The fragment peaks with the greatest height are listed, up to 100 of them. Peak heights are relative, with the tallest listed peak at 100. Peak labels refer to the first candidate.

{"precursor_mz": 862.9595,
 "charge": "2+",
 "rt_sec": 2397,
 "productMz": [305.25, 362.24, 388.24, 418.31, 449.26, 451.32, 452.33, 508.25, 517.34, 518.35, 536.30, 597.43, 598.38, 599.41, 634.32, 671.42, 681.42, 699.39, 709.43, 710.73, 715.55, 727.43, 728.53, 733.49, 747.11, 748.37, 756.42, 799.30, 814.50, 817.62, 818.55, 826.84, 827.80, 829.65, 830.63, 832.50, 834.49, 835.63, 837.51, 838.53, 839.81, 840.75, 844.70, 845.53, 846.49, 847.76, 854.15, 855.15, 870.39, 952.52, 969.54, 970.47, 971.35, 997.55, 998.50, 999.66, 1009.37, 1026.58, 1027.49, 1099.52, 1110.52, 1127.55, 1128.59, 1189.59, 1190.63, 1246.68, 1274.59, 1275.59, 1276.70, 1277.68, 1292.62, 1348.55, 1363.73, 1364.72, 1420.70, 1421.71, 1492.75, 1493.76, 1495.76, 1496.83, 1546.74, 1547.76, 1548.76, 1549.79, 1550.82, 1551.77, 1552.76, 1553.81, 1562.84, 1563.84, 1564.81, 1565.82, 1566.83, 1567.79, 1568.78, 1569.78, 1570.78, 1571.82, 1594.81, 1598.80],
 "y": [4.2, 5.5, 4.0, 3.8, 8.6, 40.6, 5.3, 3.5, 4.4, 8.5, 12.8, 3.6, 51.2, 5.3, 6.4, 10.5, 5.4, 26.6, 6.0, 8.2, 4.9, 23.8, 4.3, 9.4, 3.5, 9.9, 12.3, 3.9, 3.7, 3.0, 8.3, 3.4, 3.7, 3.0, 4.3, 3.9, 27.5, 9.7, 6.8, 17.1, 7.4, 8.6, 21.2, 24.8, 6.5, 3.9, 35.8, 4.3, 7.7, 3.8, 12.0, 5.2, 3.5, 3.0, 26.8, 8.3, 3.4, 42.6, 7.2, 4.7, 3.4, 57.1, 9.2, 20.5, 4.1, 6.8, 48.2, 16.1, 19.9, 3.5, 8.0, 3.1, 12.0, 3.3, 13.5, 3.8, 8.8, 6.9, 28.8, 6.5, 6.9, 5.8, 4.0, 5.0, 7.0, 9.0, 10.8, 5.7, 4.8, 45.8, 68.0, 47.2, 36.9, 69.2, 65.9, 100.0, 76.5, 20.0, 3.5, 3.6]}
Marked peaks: [(451.32, "y1 +K[TMTpro]"), (598.38, "y2 +F"), (727.43, "y3 +E"), (969.54, "y5 +NQ"), (1026.58, "y6 +G"), (1189.59, "y7 +Y"), (1276.70, "y8 +S"), (1363.73, "y9 +S"), (362.24, "b1 +[TMTpro]-G"), (449.26, "b2 +S"), (536.30, "b3 +S"), (699.39, "b4 +Y"), (756.42, "b5 +G"), (870.39, "b6 +N"), (998.50, "b7 +Q"), (1127.55, "b8 +E"), (1274.59, "b9 +F"), (709.43, "y3-H2O"), (837.51, "y4-H2O"), (838.53, "y4-NH3"), (952.52, "y5-NH3"), (518.35, "b3-H2O"), (681.42, "b4-H2O"), (1110.52, "b8-NH3"), (508.25, "a3"), (671.42, "a4"), (1099.52, "a8"), (854.15, "precursor-H2O^2"), (452.33, "y1+i"), (599.41, "y2+i"), (728.53, "y3+i"), (999.66, "b7+i"), (1027.49, "y6+i"), (1128.59, "b8+i"), (1190.63, "y7+i"), (1275.59, "b9+i"), (1277.68, "y8+i"), (1364.72, "y9+i")]
Call: [TMTpro]-GSSYGNQEFK[TMTpro] (prob. 99%)
Chemical formula: C64[13C]14H119N15[15N]4O24
Precursor error: +1.0 ppm
Explained intensity: 40%
Bond coverage: 9 of 9
Protein match: 1-acyl-sn-glycerol-3-phosphate acyltransferase gamma (AGPAT3, Q9NRZ7)
Position in protein: 364-373
Protein's organism: Homo sapiens
Residues the ladder does not order: none

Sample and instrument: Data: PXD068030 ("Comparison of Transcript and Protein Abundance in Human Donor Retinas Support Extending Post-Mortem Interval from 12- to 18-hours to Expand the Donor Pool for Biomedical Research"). Organism of origin: Homo sapiens. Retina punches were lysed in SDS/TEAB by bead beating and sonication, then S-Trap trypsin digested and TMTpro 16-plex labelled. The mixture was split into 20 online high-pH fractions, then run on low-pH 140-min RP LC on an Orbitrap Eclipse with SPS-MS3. Experimental condition: material: retina (macular punch inferior to fovea); mixed in multiplex: post-mortem interval 12 h and 18 h, 7 donors; fraction: high pH fraction 25% acetonitrile. The peptides result from digestion with trypsin. Setup: Orbitrap Eclipse, CID. Fragment masses are of low resolution, good to about 0.5 m/z.